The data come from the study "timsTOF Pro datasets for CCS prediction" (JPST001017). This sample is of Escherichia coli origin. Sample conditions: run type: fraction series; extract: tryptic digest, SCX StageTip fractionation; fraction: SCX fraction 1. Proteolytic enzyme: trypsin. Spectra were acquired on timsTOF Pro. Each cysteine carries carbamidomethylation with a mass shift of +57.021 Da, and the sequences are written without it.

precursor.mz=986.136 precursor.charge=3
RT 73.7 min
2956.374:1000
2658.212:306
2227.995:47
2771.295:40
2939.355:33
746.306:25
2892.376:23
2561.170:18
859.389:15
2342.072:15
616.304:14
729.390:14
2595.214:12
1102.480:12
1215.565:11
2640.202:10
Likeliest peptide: ANLPGYLGNCHSSGTVILDQLGEEHM[Oxidation]K - fairly confident, 90%
Modifications: oxidation on M26; Chemical formula: C125H198N36O43S2; Theoretical neutral mass: 2955.3855 Da; Protein match: Phosphopentomutase (deoB, P0A6K8); Position in protein: 136-162; Taxon: Escherichia coli; Measured neutral mass: 2955.386 Da; Order not shown by the fragments: A1-N2, G5-Y6, G8-I17, D19-Q20, G22-K27
Peaks accounted for: b6 = 616.304 | b7 = 729.390 | y6 = 746.306 | y7 = 859.389 | y9 = 1102.480 | y10 = 1215.565 | y20 = 2227.995 | y23 = 2561.170 | y24-H2O = 2640.202 | y24 = 2658.212 | y25 = 2771.295 | prec = 2956.374